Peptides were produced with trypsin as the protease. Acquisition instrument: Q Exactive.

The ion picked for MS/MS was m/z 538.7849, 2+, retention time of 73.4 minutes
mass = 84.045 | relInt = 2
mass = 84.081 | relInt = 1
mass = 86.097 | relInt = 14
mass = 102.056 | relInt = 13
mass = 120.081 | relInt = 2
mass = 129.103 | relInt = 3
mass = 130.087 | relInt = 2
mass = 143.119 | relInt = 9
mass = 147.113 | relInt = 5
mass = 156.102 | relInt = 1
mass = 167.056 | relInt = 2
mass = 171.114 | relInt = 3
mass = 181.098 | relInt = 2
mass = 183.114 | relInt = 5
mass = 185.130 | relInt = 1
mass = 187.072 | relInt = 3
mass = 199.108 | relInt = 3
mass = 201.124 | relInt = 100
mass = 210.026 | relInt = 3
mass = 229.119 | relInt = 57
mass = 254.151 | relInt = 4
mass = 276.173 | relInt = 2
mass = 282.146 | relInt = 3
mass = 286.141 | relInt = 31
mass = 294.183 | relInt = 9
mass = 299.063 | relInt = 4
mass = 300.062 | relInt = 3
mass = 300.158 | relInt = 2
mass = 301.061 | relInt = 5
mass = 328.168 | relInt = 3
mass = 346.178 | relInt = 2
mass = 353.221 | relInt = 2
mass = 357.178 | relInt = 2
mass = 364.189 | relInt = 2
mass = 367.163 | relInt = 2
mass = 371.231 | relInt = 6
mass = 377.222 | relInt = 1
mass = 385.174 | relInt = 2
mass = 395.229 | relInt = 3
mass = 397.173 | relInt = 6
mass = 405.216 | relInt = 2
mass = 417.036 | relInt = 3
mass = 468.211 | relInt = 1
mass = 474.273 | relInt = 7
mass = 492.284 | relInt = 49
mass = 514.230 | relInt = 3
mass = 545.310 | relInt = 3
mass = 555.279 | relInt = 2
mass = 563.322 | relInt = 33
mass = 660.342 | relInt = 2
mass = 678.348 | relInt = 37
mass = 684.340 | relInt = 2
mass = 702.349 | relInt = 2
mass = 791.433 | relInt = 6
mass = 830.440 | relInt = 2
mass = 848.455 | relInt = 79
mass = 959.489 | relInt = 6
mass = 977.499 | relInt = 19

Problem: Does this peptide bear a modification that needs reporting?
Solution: The answer is no.

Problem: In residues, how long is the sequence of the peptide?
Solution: The peptide has 10 residues.

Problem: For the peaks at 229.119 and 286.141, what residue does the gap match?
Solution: The separation is 57.022, consistent with glycine (G) at residue mass 57.021.

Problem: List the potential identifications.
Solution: VEGIDAPTFK (0.99)

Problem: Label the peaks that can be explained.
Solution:
  201.124 a2
  848.455 y8
  229.119 b2
  492.284 y4
  678.348 y6
  563.322 y5
  286.141 b3
  977.499 y9
  86.097 immonium L/I
  102.056 immonium E
  294.183 y2
  143.119 int(GI-28)
  474.273 y4-18
  959.489 y9-18
  791.433 y7
  147.113 y1
  171.114 int(GI)
  129.103 y1-18
  187.072 int(EG)
  395.229 y3
  282.146 int(EGI-18)
  199.108 int(PT)
  328.168 int(PTF-18)
  545.310 y5-18
  357.178 int(GIDA)
  181.098 int(PT-18)
  130.087 y1-17
  276.173 y2-18
  120.081 immonium F
  830.440 y8-18
  84.045 immonium E-18
  660.342 y6-18
  346.178 int(PTF)
  385.174 int(DAPT)
  300.158 int(EGI)
  84.081 immonium K-17
  377.222 y3-18

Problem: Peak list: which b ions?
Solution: b2 and b3.

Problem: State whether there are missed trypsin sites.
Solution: No missed sites.

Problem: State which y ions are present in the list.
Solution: y1, y2, y3, y4, y5, y6, y7, y8 and y9.

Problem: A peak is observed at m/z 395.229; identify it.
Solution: m/z 395.229 is y3: the last 3 residues (TFK), charge 1+.